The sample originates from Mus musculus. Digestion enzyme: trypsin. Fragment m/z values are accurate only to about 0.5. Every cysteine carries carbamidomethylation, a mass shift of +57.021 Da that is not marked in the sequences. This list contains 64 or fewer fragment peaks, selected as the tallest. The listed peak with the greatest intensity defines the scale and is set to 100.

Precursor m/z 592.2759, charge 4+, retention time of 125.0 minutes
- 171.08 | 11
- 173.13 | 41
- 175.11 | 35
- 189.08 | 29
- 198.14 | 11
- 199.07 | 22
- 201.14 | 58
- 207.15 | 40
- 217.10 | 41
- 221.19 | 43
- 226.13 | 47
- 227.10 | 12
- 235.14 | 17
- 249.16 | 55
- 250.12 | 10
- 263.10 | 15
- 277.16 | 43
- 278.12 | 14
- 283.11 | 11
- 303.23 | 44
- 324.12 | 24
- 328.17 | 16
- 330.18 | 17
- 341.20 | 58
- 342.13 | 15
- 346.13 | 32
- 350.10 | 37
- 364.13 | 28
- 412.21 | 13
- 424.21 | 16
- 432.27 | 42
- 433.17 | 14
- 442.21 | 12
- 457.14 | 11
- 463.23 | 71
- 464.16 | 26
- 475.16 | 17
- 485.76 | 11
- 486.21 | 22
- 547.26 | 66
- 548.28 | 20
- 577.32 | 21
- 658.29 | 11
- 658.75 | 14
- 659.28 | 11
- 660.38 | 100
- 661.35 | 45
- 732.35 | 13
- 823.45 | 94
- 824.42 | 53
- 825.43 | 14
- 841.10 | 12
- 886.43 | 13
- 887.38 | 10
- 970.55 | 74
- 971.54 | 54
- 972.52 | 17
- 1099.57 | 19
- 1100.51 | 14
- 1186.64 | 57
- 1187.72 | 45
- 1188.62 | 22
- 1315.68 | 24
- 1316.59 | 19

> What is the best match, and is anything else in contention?
ISFDPQDTFESEFYLDEKR - near certain

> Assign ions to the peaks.
ion	m/z
a2	173.13
y1	175.11
b2	201.14
y2	303.23
b3-H2O	330.18
y6++	412.21
y3	432.27
y3 M+1	433.17
b4	463.23
b4 M+1	464.16
y7++	485.76
y4	547.26
y4 M+1	548.28
y10++	658.75
y5	660.38
y5 M+1	661.35
y6	823.45
y6 M+1	824.42
b8-H2O	886.43
y7	970.55
y7 M+1	971.54
y8	1099.57
y8 M+1	1100.51
y9	1186.64
y9 M+1	1187.72
y10	1315.68
y10 M+1	1316.59

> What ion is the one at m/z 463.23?
m/z 463.23: b4, the first 4 residues (ISFD), charge 1+.

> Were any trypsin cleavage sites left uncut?
It contains 1, located after K18.

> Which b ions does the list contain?
b2 and b4.